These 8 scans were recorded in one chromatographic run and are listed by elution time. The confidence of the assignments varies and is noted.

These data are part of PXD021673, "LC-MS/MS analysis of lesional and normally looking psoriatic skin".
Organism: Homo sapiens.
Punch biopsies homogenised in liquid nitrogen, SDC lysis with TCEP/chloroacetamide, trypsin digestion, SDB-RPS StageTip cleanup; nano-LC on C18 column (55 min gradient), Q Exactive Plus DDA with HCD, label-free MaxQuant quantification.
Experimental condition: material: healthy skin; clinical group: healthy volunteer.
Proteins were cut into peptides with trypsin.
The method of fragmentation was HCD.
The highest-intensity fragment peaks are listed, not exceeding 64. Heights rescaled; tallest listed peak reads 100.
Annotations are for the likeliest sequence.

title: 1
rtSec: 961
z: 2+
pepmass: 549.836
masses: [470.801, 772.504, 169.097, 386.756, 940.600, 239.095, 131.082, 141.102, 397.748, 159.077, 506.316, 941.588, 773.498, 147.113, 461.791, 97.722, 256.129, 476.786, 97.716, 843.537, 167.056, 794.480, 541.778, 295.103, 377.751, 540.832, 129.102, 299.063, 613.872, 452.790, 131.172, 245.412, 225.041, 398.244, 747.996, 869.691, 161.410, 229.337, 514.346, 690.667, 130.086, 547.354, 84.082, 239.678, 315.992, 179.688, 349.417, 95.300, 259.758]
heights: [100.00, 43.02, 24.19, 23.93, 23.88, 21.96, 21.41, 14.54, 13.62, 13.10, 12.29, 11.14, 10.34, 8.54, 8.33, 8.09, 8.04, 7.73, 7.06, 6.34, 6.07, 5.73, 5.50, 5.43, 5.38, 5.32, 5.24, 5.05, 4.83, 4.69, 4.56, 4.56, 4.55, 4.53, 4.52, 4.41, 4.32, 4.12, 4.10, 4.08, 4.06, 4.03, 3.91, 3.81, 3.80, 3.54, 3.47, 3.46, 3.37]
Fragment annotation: none
Potential peptides: no reliable match

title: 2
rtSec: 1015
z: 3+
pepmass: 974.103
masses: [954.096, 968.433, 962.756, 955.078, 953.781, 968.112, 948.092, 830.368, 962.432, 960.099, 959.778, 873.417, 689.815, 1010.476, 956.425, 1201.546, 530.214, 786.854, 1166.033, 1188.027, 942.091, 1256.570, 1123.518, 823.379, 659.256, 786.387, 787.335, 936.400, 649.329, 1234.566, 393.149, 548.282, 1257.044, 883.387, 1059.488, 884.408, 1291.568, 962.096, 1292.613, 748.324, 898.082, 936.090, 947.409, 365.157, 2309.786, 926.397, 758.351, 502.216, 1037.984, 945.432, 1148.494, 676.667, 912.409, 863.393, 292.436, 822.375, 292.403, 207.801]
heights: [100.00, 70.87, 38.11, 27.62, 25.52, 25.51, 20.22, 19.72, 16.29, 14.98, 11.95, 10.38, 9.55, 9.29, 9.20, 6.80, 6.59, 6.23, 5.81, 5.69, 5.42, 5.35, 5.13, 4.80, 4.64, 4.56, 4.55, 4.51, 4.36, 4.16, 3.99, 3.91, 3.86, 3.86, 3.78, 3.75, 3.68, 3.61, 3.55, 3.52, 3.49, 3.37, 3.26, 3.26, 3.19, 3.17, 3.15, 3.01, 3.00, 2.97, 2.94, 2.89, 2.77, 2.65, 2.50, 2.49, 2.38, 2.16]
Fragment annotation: 393.149: b4-NH3, 530.214: b5-NH3, 548.282: y5, 649.329: y6, 659.256: b6-NH3, 689.815: y13^2+, 758.351: y14^2+, 786.387: y7, 786.854: y15^2+, 830.368: y16^2+, 873.417: y8, 912.409: y25^3+, 947.409: b18-NH3^2+, 968.433: precursor-NH3^3+, 1010.476: y9, 1234.566: y11
Potential peptides: {"QGSHHEQSVDRSGHSGSHHSHTTSQGR": "90%"}
Modified residues: none; Calculated monoisotopic mass: 2919.2854 Da; Source protein: Filaggrin (FLG, P20930)

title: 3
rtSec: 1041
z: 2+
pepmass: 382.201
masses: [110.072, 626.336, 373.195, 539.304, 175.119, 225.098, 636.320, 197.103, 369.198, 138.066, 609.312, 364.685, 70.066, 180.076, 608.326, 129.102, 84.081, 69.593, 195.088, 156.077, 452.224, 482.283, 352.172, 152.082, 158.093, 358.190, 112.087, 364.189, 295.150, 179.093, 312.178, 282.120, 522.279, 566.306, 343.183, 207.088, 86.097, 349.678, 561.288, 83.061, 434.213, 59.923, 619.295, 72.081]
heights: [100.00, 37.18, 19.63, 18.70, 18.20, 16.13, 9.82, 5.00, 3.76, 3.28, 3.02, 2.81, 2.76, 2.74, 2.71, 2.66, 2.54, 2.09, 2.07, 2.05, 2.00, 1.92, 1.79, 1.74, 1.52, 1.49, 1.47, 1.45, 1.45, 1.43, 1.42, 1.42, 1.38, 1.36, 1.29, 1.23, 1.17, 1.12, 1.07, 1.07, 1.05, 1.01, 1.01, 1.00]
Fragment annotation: 86.097: immonium L/I, 110.072: immonium H, 112.087: immonium R-NH3, 158.093: y1-NH3, 175.119: y1, 195.088: internal GH, 197.103: a2, 207.088: b2-H2O, 225.098: b2, 282.120: b3, 312.178: y2, 352.172: y3-NH3, 369.198: y3, 373.195: precursor-H2O^2+, 434.213: b5-H2O, 452.224: b5, 482.283: y4, 522.279: y5-NH3, 539.304: y5, 608.326: y6-H2O, 609.312: y6-NH3, 626.336: y6
Potential peptides: {"HSGIGHR": "99%"}
Modified residues: none; Calculated monoisotopic mass: 762.3885 Da; Source protein: Filaggrin (FLG, P20930)

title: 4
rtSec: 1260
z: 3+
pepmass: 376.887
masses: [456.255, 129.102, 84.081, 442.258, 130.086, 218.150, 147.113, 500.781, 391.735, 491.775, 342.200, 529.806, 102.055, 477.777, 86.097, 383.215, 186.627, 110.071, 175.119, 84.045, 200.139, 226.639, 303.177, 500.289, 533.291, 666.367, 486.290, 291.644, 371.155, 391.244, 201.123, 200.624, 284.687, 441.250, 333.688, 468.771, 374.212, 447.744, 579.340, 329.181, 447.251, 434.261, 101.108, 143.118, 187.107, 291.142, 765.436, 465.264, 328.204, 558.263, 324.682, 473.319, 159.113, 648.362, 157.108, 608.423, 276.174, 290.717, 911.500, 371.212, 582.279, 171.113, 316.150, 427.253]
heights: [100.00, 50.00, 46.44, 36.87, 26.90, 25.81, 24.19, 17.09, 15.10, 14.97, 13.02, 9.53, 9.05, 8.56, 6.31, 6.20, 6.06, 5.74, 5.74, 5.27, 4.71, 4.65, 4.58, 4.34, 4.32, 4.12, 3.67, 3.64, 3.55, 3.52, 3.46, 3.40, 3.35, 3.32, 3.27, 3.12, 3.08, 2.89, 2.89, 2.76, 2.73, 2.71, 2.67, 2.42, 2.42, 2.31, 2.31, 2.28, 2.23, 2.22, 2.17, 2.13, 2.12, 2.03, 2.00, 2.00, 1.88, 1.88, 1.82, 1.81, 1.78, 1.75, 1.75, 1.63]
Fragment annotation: 84.045: immonium E-H2O, 84.081: immonium K-NH3, 101.108: immonium K, 102.055: immonium E, 129.102: y1-H2O, 130.086: y1-NH3, 147.113: y1, 157.108: b2^2+, 159.113: internal VS-CO, 187.107: internal VS, 200.139: y2-H2O, 200.624: b3^2+, 201.123: y2-NH3, 218.150: y2, 316.150: internal SVE, 329.181: y3-H2O, 333.688: b6-NH3^2+, 342.200: b6^2+, 371.212: precursor-NH3^3+, 383.215: b3-NH3, 391.735: b7^2+, 447.251: b8-H2O^2+, 447.744: b8-NH3^2+, 456.255: b8^2+, 491.775: b9^2+, 533.291: y5, 579.340: b5-NH3, 666.367: b6-NH3, 765.436: b7-NH3, 911.500: b8
Potential peptides: {"RRSPVSVEAK": "99%"}
Modified residues: none; Calculated monoisotopic mass: 1127.6411 Da; Source protein: Tenascin-X (TNXB, P22105)

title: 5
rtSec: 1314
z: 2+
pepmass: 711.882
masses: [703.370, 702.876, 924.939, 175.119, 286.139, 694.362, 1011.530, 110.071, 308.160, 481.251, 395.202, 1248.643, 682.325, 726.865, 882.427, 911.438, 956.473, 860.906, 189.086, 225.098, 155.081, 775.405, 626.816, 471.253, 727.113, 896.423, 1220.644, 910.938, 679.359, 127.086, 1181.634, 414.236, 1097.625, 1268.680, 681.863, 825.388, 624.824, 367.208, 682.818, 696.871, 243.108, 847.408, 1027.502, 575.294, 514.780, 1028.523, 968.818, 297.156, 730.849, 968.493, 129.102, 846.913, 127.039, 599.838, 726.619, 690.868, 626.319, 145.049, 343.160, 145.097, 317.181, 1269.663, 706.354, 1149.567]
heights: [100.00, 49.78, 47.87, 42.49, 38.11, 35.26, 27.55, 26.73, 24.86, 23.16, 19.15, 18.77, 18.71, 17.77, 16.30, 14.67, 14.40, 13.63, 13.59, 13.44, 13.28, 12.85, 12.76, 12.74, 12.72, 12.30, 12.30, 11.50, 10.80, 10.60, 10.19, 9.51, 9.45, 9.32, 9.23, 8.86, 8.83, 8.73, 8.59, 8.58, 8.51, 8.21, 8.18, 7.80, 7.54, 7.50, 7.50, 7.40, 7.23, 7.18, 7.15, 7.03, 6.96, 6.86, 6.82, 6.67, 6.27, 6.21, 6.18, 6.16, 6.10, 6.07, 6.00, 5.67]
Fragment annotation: 110.071: immonium H, 175.119: y1, 225.098: b2, 367.208: a4, 395.202: b4, 514.780: y10^2+, 575.294: b12^2+, 599.838: y12^2+, 624.824: b13^2+, 702.876: precursor-H2O^2+, 703.370: precursor-NH3^2+, 775.405: y8, 1011.530: y10-NH3, 1149.567: b12, 1181.634: y12-NH3, 1220.644: a13, 1248.643: b13, 1268.680: y13-NH3
Potential peptides: {"HSGIPRGQASSAVR": "90%"}
Modified residues: none; Calculated monoisotopic mass: 1421.7488 Da; Source protein: Filaggrin (FLG, P20930)

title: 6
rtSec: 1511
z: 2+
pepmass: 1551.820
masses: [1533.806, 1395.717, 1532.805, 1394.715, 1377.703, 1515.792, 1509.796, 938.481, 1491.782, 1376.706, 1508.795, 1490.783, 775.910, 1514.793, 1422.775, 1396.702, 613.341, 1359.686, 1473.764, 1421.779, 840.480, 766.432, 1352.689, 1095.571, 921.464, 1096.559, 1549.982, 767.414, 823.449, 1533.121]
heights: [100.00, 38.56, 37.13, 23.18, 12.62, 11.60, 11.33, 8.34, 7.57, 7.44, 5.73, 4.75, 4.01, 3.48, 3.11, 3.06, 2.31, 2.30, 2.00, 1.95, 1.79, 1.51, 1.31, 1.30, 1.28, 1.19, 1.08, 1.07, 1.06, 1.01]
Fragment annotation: none
Potential peptides: none found

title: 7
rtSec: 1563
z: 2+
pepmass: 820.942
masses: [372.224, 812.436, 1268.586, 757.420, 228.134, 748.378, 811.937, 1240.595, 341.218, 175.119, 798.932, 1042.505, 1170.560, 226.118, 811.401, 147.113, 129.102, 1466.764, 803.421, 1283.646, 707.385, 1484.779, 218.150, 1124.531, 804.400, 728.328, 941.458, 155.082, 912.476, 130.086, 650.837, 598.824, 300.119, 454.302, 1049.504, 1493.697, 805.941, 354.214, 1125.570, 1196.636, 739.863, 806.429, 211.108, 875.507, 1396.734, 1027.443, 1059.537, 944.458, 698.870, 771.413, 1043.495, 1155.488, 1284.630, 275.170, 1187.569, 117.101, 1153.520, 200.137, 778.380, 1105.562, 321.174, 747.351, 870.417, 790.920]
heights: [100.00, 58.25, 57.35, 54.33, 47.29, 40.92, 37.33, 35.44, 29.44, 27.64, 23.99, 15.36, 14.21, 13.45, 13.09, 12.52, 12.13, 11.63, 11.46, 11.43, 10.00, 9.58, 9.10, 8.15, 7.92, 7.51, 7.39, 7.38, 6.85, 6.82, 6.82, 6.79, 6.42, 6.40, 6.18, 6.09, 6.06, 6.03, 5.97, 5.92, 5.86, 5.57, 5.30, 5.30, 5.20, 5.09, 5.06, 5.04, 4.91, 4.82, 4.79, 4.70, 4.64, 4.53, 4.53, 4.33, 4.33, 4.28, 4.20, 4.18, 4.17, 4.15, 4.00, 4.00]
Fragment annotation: 175.119: y1, 200.137: a2, 211.108: b2-NH3, 228.134: b2, 341.218: b3, 454.302: b4, 650.837: y11^2+, 698.870: y12-NH3^2+, 707.385: y12^2+, 771.413: y13^2+, 811.937: precursor-H2O^2+, 812.436: precursor-NH3^2+, 941.458: y8-NH3, 1042.505: y9-NH3, 1059.537: y9, 1170.560: y10-NH3, 1187.569: y10, 1283.646: y11-NH3, 1396.734: y12-NH3, 1466.764: b13
Potential peptides: {"VQIIQTSTNTSHRR": "90%"}
Modified residues: none; Calculated monoisotopic mass: 1639.8754 Da; Source protein: Keratin, type II cytoskeletal 1b (KRT77, Q7Z794)

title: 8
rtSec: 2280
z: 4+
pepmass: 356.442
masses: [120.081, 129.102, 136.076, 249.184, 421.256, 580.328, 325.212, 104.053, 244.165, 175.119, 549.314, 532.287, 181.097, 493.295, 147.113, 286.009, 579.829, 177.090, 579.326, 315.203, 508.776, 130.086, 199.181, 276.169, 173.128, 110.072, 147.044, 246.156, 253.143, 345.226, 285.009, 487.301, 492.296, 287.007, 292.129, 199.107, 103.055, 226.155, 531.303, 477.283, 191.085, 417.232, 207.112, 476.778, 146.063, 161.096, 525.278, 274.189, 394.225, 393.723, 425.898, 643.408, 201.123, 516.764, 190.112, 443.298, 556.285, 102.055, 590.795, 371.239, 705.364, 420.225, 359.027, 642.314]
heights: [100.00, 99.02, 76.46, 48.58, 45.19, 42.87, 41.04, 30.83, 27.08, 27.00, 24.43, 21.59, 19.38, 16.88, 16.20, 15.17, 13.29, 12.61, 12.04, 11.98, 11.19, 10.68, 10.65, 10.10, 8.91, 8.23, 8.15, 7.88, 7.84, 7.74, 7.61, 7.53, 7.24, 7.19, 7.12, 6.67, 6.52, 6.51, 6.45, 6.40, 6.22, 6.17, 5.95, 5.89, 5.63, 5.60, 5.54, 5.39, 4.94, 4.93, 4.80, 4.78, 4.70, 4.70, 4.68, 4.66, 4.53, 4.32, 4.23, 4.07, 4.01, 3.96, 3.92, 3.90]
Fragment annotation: 102.055: immonium E, 104.053: immonium M, 120.081: immonium F, 129.102: y1-H2O, 130.086: y1-NH3, 147.113: y1, 226.155: y2-H2O, 244.165: y2, 276.169: b2, 315.203: y3, 425.898: y11^3+, 443.298: y4, 476.778: y9-CH4SO^2+, 477.283: y9-CH4SO^2+ iso1, 508.776: y9^2+, 643.408: y6
Potential peptides: {"FKMPEM[+15.9949]SIKAPK": "90%", "FKM[+15.9949]PEMSIKAPK": "5%"}
The doubt is over which residue is modified.
Modified residues: oxidation on M6; Calculated monoisotopic mass: 1421.7411 Da; Source protein: Neuroblast differentiation-associated protein AHNAK (AHNAK, Q09666)